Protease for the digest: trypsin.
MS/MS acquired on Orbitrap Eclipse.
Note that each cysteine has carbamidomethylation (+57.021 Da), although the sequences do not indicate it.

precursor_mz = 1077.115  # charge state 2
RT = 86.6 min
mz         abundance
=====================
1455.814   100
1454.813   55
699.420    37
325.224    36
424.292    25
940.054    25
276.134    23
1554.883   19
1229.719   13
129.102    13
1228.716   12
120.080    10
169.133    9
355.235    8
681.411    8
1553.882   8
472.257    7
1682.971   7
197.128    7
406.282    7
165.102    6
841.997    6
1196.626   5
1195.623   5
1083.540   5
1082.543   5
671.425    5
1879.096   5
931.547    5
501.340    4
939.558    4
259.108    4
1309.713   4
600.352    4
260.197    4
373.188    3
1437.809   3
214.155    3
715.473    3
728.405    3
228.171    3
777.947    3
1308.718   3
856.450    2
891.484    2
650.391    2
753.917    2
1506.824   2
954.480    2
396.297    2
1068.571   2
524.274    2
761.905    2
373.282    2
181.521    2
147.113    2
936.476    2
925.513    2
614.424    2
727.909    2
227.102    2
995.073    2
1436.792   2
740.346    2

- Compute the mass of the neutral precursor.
  The m/z less the proton mass (1.00728), all multiplied by 2, is 2152.215 Da.

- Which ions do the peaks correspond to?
  120.080 is F immonium, 129.102 is y1-H2O, 147.113 is y1, 259.108 is b2-NH3, 260.197 is y2, 276.134 is b2, 325.224 is internal PVK, 355.235 is internal IQI, 373.188 is b3, 373.282 is y3, 424.292 is internal PVKV, 472.257 is b4, 501.340 is y4, 524.274 is internal PEPTV, 600.352 is b5, 614.424 is y5, 650.391 is internal PVKVPE, 671.425 is a6, 681.411 is b6-H2O, 699.420 is b6, 715.473 is y6, 727.909 is y13²⁺, 728.405 is y13²⁺ M+1, 925.513 is b8, 931.547 is y8, 939.558 is y17²⁺, 1228.716 is y11, 1229.719 is y11 M+1, 1309.713 is b12, 1436.792 is y13-H2O, 1454.813 is y13, 1553.882 is y14

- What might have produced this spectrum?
  FQPVKVPEPTVSETIQILK
Confidence: secure
Close rivals: -